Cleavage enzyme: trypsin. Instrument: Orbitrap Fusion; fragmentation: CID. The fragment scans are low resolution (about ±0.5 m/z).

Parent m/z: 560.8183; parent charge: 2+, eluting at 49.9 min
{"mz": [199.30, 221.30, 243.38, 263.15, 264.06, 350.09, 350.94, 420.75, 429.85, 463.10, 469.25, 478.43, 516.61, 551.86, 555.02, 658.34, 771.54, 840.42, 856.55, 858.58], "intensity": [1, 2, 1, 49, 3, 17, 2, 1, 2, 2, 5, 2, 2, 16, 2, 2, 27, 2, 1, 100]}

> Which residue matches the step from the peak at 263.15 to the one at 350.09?
The match is serine (S): gap 86.94, residue mass 87.03.

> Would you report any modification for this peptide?
Yes. To report: a TMT 6/10/11-plex tag on the N-terminus.

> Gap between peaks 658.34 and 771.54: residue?
The gap equals 113.20 and corresponds to leucine or isoleucine (L/I), which has a residue mass of 113.08.

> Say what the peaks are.
263.15 y2 +PF, 350.09 y3 +S, 658.34 b4, 771.54 b5 +L, 858.58 b6 +S, 551.86 prec-18^2, 350.94 y3 iso1

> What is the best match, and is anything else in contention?
[+229.1629]-ISPMLSPF
Est. probability: 0.99

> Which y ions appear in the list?
y2 and y3.

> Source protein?
BRISC and BRCA1-A complex member 2 (BABAM2, Q9NXR7), residues 10 to 17.

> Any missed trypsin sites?
Missed sites: 0.